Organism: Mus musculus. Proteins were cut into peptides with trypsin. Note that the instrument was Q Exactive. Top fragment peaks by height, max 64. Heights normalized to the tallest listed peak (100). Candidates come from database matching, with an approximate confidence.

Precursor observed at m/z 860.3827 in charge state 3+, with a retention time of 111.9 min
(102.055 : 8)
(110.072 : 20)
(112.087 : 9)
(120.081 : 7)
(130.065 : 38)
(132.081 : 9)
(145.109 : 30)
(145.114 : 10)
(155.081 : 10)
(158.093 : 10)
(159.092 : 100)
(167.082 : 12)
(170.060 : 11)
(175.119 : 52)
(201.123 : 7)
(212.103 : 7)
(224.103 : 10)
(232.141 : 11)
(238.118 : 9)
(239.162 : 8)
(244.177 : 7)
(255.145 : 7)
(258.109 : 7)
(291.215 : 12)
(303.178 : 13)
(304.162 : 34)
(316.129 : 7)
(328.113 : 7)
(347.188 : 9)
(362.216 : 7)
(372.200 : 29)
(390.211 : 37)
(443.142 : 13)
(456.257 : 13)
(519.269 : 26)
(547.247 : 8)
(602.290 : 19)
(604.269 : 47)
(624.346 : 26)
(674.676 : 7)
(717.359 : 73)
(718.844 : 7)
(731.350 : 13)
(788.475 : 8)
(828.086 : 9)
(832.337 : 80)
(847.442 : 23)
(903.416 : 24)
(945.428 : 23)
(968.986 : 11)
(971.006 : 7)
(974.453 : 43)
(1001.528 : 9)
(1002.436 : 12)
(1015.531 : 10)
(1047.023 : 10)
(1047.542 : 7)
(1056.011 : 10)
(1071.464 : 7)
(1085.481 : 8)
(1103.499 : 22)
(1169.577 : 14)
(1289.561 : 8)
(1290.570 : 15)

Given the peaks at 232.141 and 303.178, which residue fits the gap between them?
The spacing comes out at 71.037. That corresponds to alanine (A), residue mass 71.037.

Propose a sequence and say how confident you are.
[iTRAQ4plex]-SASPDDDLGSSNWEAADLGNEER - very strong

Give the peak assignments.
159.092 imm W; 832.337 b_7; 717.359 y_6; 175.119 y_1; 604.269 y_5; 974.453 y_9; 390.211 b_3; 304.162 y_2; 145.109 tag ion; 372.200 b_3-H2O; 903.416 y_8; 945.428 b_8; 1103.499 y_10; 602.290 b_5; 443.142 PDDD internal; 303.178 b_2; 232.141 b_1; 158.093 y_1-NH3; 112.087 imm R-NH3; 547.247 y_4; 102.055 imm E; 1085.481 y_10-H2O; 1071.464 b_10-H2O; 316.129 WE internal; 362.216 a_3; 258.109 AAD internal; 328.113 PDD internal